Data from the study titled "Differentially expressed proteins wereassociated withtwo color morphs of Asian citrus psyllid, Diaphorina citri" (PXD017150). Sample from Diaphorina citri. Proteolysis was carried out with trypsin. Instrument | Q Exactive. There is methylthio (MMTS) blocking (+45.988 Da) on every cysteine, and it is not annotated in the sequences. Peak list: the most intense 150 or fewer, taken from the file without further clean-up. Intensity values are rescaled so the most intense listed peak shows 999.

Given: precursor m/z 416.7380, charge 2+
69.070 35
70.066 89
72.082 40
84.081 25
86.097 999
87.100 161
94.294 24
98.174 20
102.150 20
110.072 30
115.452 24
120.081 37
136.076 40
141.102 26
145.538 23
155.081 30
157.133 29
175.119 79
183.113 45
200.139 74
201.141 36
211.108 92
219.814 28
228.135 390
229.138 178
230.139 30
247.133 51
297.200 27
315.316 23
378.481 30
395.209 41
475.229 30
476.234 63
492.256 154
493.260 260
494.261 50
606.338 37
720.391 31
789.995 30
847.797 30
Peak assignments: 70.066 immonium P, 86.097 immonium L/I, 87.100 immonium L/I iso1, 136.076 immonium Y, 155.081 int PG, 175.119 y1, 200.139 a2, 211.108 b2-NH3, 228.135 b2, 395.209 y3, 475.229 y4-NH3, 492.256 y4
Sequence: INIPGYR, very likely, 90%
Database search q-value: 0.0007; Protein: Uncharacterized protein LOC103524647 isoform X1 (LOC103524647, A0A1S3DUM4); Protein positions: 99-105; Neutral mass: 831.461 Da; Residues the ladder does not order: I1-N2, G5-Y6